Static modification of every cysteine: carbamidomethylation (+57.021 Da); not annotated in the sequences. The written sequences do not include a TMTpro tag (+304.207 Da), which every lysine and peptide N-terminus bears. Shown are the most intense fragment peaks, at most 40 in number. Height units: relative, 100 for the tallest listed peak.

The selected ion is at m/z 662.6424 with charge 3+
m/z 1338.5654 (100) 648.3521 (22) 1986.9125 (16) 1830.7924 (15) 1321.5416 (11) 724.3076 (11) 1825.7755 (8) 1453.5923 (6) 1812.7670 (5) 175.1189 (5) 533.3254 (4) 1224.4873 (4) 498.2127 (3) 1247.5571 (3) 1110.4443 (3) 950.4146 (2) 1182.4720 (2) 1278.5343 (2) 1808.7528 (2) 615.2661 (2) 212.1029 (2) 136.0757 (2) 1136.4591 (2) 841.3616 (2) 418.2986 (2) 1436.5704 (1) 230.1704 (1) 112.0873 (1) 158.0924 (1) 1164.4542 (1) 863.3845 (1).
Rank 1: LDDPNCSRPECYR
Assignment confidence: 99%
Modifications: only the fixed ones; Elemental formula: C75[13C]7H129N23[15N]2O28S2; Bond coverage: 6 of 12; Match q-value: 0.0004; Neutral mass: 1984.905 Da
Fragment assignments:
m/z 1338.5654 (100)[y10+] 648.3521 (22)[b3+] 1986.9125 (16)[?] 1830.7924 (15)[?] 1321.5416 (11)[y10-NH3+] 724.3076 (11)[y5+] 1825.7755 (8)[?] 1453.5923 (6)[y11+] 1812.7670 (5)[?] 175.1189 (5)[y1+] 533.3254 (4)[b2+] 1224.4873 (4)[y9-NH3+] 498.2127 (3)[y3+] 1247.5571 (3)[?] 1110.4443 (3)[y8-NH3+] 950.4146 (2)[y7-NH3+] 1182.4720 (2)[?] 1278.5343 (2)[?] 1808.7528 (2)[?] 615.2661 (2)[int PNCSR] 212.1029 (2)[int PN] 136.0757 (2)[imm. Y] 1136.4591 (2)[?] 841.3616 (2)[?] 418.2986 (2)[b1+] 1436.5704 (1)[y11-NH3+] 230.1704 (1)[?] 112.0873 (1)[imm. R-NH3] 158.0924 (1)[y1-NH3+] 1164.4542 (1)[?] 863.3845 (1)[y6-NH3+].

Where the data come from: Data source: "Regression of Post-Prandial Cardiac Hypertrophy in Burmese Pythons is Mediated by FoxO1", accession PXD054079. Source organism: Python bivittatus. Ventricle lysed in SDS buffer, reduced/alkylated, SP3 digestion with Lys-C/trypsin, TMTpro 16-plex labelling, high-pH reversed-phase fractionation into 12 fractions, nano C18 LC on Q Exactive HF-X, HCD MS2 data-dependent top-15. Sample conditions: material: heart ventricle tissue; mixed: pooled feeding timepoints (TMT multiplex). Proteolysis: trypsin. MS/MS acquired on Q Exactive HF-X. The software merged each recognised isotope cluster into one peak at charge 1.